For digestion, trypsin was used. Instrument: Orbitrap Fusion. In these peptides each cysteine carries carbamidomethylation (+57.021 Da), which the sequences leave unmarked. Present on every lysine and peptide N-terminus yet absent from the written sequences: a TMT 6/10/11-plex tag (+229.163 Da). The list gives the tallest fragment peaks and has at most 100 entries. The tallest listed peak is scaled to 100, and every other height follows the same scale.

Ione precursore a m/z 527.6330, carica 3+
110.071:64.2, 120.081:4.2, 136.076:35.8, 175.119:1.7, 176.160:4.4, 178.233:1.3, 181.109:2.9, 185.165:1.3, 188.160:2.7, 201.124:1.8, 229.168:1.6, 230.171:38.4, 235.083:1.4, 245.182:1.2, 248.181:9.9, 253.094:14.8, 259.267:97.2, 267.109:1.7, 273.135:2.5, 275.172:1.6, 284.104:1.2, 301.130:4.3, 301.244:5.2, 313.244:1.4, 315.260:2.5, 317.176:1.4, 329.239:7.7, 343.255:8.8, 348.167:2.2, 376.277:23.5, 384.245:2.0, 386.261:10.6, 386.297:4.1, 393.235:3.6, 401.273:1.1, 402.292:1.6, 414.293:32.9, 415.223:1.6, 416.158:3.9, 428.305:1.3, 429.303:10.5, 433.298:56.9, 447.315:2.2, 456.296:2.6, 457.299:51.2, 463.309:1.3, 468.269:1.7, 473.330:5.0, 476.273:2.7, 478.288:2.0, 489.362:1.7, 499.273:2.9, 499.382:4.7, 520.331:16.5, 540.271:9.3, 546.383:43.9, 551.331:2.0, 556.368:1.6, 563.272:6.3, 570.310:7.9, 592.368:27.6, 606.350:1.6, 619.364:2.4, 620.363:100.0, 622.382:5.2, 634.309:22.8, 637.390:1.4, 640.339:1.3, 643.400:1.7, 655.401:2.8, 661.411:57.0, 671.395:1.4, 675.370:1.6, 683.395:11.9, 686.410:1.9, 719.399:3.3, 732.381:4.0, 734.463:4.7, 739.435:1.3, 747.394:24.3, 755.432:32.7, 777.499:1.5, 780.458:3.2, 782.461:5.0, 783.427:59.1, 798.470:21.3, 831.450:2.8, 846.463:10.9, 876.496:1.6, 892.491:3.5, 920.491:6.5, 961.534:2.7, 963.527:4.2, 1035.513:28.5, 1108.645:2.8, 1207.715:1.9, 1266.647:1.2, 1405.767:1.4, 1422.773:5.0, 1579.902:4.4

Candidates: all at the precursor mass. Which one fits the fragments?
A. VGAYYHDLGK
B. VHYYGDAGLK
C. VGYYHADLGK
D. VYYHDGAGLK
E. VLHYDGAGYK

Answer A: VGAYYHDLGK.

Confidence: confident, 99%
Explained peaks: 376.277 y1, 433.298 y2, 546.383 y3, 661.411 y4, 798.470 y5, 961.534 y6, 329.239 b1, 386.261 b2, 457.299 b3, 620.363 b4, 783.427 b5, 920.491 b6, 1035.513 b7, 643.400 y4-H2O, 780.458 y5-H2O, 301.244 a1, 429.303 a3, 592.368 a4, 755.432 a5, 892.491 a6, 253.094 int(HD), 273.135 int(YH-CO), 301.130 int(YH), 416.158 int(YHD), 110.071 immonium H, 136.076 immonium Y, 230.171 intact tag